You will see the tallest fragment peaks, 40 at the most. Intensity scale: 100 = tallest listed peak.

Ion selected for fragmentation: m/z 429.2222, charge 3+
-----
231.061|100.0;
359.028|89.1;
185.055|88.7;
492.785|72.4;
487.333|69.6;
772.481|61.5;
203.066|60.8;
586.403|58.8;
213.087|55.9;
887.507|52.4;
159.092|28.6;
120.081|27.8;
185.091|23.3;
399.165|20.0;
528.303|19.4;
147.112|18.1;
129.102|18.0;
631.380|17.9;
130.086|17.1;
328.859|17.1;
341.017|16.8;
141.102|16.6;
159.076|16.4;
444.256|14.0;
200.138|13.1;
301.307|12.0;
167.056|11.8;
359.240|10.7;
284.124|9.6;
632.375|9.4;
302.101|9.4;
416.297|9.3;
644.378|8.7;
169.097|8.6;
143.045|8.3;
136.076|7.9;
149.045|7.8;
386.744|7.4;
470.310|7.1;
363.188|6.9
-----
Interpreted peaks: y1 +K = 147.112; y3 +RI = 416.297; y4 +A = 487.333; y5 +V = 586.403; y6 +W = 772.481; y6++ = 386.744; y7 +D = 887.507; y7++ = 444.256; y8++ +P = 492.785; y8+++ = 328.859; y9++ +A = 528.303; b2 +DD = 231.061; b3 +A = 302.101; y1-H2O = 129.102; y1-NH3 = 130.086; y3-NH3++ = 200.138; y4-NH3 = 470.310; a2 = 203.066; int. AP-CO = 141.102; int. AP = 169.097; int. PD-CO = 185.091; int. PD = 213.087; int. DAP = 284.124; int. PDW = 399.165; Imm-W = 159.092
Candidates, best first: {"DDAPDWVARIK": 0.99}
Molecular formula: C57H88N16O18
Theoretical neutral mass: 1284.6463 Da
Error: -1.1 ppm
Share of listed intensity explained: 70%
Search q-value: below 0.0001
Measured neutral mass: 1284.645 Da

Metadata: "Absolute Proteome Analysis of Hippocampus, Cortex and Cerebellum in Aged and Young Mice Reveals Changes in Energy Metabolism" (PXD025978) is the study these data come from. The sample was taken from Mus musculus. Sample conditions: strain: C57BL/10J; extract: SDS lysate, MED FASP LysC and trypsin digest. Protease used: trypsin. Acquisition: HCD on Q Exactive HF.